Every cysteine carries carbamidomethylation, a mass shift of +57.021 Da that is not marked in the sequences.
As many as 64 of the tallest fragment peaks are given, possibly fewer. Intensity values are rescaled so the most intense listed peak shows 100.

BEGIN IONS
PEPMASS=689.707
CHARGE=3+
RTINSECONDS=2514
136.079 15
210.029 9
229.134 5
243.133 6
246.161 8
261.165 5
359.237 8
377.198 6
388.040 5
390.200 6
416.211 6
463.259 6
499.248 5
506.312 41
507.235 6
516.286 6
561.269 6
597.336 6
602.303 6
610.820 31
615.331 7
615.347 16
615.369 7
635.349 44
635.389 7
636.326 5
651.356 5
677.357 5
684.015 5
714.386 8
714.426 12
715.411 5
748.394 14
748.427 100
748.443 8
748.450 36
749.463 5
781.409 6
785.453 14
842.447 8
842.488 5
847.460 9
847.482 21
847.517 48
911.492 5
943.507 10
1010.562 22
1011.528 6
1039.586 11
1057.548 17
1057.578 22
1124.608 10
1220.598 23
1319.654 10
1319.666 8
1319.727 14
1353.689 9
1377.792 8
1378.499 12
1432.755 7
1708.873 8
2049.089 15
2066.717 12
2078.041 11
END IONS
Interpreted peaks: y3 359.237 | y4 506.312 | y5 635.349 | y6 748.443 | y7 847.517 | y8 1010.562 | y9 1124.608 | y12 1353.689 | y12²⁺ 677.357 | b5 516.286 | b6 615.347 | b7 714.426 | b8 785.453 | b9 842.488 | b10 943.507 | b11 1057.578 | b12²⁺ 610.820 | b14 1432.755 | b15²⁺ 781.409 | b16 1708.873 | b17²⁺ 911.492 | y2-NH3 229.134 | b5-NH3 499.248 | b6-H2O 597.336 | b10-H2O²⁺ 463.259 | b12-NH3²⁺ 602.303 | b13-H2O²⁺ 651.356 | int. IE 243.133 | int. IEF 390.200 | int. TSQV 416.211 | Y immonium 136.079
Proposed peptide: KATSQVVAGTNYVIEFIAR - almost certain
PTMs: none | Intensity explained: 48% | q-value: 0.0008 | Source protein: HMW kininogen-II (Kng2, Q6S9I3) | Species: Mus musculus | Neutral mass: 2066.099 Da | Residues the ladder does not order: K1-Q5, A18-R19

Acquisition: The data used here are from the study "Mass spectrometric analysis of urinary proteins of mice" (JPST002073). This one is from Mus musculus. Experimental condition: material: urine. Digestion of the proteins employed trypsin. Acquisition instrument: TripleTOF 5600.